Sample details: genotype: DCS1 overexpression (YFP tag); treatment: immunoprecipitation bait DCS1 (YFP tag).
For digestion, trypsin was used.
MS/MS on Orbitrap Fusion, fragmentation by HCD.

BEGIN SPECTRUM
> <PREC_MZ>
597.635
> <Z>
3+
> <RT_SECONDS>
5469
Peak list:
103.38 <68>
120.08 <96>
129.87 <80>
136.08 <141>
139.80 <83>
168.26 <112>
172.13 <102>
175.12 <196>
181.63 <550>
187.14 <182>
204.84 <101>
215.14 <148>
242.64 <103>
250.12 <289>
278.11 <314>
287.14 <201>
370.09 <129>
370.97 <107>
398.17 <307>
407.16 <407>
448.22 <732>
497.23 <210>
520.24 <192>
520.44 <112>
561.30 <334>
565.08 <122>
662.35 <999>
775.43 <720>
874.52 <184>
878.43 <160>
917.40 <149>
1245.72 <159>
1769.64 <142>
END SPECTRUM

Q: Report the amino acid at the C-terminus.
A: R, that is, arginine.

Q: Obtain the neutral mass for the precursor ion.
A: A neutral mass of 1789.883 Da follows from (m/z − 1.00728) × 3.

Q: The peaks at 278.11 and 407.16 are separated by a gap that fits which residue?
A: The gap is 129.05, which matches glutamate (E), residue mass 129.04.

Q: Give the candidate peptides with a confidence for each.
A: NYELPDGQVITIGSER [99%]

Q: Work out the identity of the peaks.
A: {"136.08": "immonium Y", "175.12": "y1", "187.14": "int(IT-CO)", "215.14": "int(IT)", "250.12": "a2", "278.11": "b2", "287.14": "y2-NH3", "398.17": "int(PDGQ)", "407.16": "b3", "448.22": "y4", "520.24": "b4", "561.30": "y5", "662.35": "y6", "775.43": "y7", "917.40": "b8"}

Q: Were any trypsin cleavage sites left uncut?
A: No missed sites.